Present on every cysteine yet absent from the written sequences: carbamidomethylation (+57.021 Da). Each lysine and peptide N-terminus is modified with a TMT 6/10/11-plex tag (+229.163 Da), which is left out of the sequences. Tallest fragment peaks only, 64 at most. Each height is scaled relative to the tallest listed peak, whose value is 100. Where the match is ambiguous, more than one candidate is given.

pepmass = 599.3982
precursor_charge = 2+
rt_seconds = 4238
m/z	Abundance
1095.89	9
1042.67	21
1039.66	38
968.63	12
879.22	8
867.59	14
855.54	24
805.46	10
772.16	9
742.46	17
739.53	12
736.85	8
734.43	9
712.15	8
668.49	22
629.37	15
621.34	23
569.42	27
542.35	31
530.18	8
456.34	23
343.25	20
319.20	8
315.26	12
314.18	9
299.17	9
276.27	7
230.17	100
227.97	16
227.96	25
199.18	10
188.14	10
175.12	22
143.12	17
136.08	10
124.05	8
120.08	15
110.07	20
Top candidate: LLIVAQVGR (very high)
PTMs: only the fixed ones
Formula: C52[13C]4H101N14[15N]O13
Theoretical neutral mass: 1196.7808 Da
Residues whose order the peaks leave open: V7-G8
Explained peaks: y1 at 175.12, whole tag at 230.17, VAQ internal at 299.17, y3-NH3 at 314.18, a1 at 315.26, b1 at 343.25, b2 at 456.34, b3 at 569.42, y6 at 629.37, b4 at 668.49, b5 at 739.53, y7 at 742.46, y8 at 855.54, b6 at 867.59

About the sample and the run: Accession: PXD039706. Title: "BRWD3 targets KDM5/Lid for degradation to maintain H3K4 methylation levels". The sample derives from Drosophila melanogaster. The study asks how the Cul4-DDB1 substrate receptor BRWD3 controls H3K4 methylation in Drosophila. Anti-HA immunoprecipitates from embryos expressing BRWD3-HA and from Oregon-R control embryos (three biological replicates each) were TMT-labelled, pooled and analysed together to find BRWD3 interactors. Sample details: material: embryos; time: 18-24 h after egg laying; extract: anti-HA immunoprecipitation; mixed conditions: BRWD3-HA IP and Oregon-R control IP, 3 replicates each. Digestion of the proteins employed trypsin. Instrument: Orbitrap Fusion, HCD.